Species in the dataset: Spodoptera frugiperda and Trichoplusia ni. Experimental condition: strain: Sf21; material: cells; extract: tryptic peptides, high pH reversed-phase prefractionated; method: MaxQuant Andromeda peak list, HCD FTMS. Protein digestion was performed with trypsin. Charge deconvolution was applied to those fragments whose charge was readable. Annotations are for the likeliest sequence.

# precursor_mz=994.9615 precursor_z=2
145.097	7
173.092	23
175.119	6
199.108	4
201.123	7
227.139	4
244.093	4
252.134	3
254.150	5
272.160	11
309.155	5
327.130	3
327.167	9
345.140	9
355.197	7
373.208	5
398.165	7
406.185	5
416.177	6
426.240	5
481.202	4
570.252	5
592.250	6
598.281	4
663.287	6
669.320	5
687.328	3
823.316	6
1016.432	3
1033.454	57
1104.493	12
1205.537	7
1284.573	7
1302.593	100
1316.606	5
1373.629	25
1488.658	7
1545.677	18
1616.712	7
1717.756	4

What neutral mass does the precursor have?
1987.908 Da, found by subtracting 1.00728 from the m/z and multiplying the difference by 2.

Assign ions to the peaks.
{"145.097": "a2+", "173.092": "b2+", "175.119": "y1+", "199.108": "int(PT)", "201.123": "int(VT)", "244.093": "int(AGD)", "254.150": "b3-H2O+", "272.160": "b3+", "345.140": "int(TAGD)", "355.197": "b4-H2O+", "373.208": "b4+", "406.185": "y3+", "592.250": "y5+", "598.281": "b7-H2O+", "663.287": "y6+", "669.320": "b8-H2O+", "687.328": "b8+", "823.316": "y7+", "1016.432": "y9-NH3+", "1033.454": "y9+", "1104.493": "y10+", "1205.537": "y11+", "1284.573": "y12-H2O+", "1302.593": "y12+", "1373.629": "y13+", "1488.658": "y14+", "1545.677": "y15+", "1616.712": "y16+", "1717.756": "y17+"}

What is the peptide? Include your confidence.
1) TAVTAGDAPTAPLC[+57.0215]AGEC[+57.0215]AR, 99%

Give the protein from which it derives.
Gephyrin (LOC118274458, A0A9R0DCC4, Spodoptera frugiperda), residues 266 to 285; number of other genes with the same peptide: 1.

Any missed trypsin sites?
None.